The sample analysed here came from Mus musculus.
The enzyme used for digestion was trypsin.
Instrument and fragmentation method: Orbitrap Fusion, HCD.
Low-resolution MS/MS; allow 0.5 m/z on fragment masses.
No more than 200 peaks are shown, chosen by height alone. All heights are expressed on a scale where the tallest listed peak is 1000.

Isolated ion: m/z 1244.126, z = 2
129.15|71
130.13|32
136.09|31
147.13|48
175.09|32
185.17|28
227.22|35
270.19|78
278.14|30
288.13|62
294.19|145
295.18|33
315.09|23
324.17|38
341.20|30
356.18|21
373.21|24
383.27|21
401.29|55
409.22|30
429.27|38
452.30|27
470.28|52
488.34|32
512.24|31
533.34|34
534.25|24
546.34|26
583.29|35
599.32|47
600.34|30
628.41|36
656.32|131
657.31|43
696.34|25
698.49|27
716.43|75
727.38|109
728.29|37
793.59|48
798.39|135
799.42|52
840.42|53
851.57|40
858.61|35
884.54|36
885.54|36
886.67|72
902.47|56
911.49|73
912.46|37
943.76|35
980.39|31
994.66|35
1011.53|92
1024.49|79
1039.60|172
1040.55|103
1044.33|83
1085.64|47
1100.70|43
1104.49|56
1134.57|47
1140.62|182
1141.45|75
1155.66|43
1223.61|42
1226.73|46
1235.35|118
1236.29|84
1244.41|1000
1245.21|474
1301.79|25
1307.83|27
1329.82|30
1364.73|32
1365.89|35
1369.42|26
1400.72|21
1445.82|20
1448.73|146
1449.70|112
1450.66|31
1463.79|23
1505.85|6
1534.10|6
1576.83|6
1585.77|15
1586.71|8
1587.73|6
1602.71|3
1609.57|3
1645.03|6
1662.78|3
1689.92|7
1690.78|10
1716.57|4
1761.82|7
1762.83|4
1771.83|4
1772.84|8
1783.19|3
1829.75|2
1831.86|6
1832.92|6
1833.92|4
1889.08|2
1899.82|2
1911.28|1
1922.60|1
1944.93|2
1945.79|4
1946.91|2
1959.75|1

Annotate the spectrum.
y1-H2O	129.15
y1	147.13
b3-H2O	270.19
b3	288.13
y2	294.19
a4	373.21
b4-H2O	383.27
b4	401.29
y3	409.22
b5-H2O	470.28
b5	488.34
y4	512.24
b6-H2O	583.29
y5	599.32
y6	656.32
y6+i	657.31
b7-H2O	698.49
b7	716.43
y7	727.38
y7+i	728.29
y15(2+)	793.59
y8	798.39
y8+i	799.42
b8-H2O	884.54
y16(2+)	886.67
b8	902.47
y9	911.49
y9+i	912.46
a9	1011.53
y10	1024.49
b9	1039.60
b9+i	1040.55
y19(2+)	1044.33
y20(2+)	1100.70
precursor-H2O(2+)	1235.35
b12	1364.73
b13-H2O	1445.82
y14	1448.73
y14+i	1449.70
b13	1463.79
b14	1576.83
y15	1585.77
y15+i	1586.71
b15	1689.92
b17	1831.86
b17+i	1832.92
b18	1889.08

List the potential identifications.
STVLSLDWHPNNVLLAAGSCDFK
Est. probability: 99%

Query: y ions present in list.
y1, y2, y3, y4, y5, y6, y7, y8, y9, y10, y14, y15, y16, y19 and y20.